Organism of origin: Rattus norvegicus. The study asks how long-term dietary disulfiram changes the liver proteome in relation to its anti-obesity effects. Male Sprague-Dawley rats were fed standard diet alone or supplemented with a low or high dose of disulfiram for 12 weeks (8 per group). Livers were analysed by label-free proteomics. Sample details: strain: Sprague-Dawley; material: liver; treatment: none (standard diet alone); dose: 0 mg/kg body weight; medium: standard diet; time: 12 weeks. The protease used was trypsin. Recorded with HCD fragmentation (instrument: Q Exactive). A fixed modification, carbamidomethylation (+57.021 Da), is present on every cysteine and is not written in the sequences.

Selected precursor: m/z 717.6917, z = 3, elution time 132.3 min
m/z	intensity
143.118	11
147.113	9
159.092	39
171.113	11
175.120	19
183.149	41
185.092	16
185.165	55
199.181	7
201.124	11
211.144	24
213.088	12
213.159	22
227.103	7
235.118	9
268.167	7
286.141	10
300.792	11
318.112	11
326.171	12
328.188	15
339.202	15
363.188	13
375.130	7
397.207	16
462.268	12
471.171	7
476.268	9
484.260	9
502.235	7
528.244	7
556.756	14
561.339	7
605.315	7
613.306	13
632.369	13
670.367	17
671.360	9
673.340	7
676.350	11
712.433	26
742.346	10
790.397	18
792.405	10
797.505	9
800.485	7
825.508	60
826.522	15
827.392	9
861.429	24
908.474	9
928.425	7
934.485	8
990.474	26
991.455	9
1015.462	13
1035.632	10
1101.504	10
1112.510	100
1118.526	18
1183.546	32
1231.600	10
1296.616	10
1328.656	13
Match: LVDPLGEMLAPSWEEHATR (near certain, 99%)
PTMs: none
Molecular formula: C95H147N25O30S
Bonds covered: 11 of 18
Taxon: Rattus norvegicus
Measured neutral mass: 2150.053 Da
Order taken from the database: L1-V2, P4-M8, H16-T18
Assignments: 175.120 is y1 | 484.260 is y4 | 613.306 is y5 | 742.346 is y6 | 928.425 is y7 | 1015.462 is y8 | 1112.510 is y9 | 556.756 is y9^2+ | 1183.546 is y10 | 1296.616 is y11 | 213.159 is b2 | 328.188 is b3 | 185.165 is a2 | 268.167 is int(PLG) | 318.112 is int(GEM) | 326.171 is int(DPL) | 397.207 is int(PLGE) | 528.244 is int(PLGEM) | 159.092 is Imm-W
Likely also present: KLELDILPLQEANAELSEK, charge 3, m/z 718.40; its peaks: 147.113 is y1 | 363.188 is y3 | 476.268 is y4 | 605.315 is y5 | 676.350 is y6 | 790.397 is y7 | 825.508 is b7 | 861.429 is y8 | 990.474 is y9 | 1118.526 is y10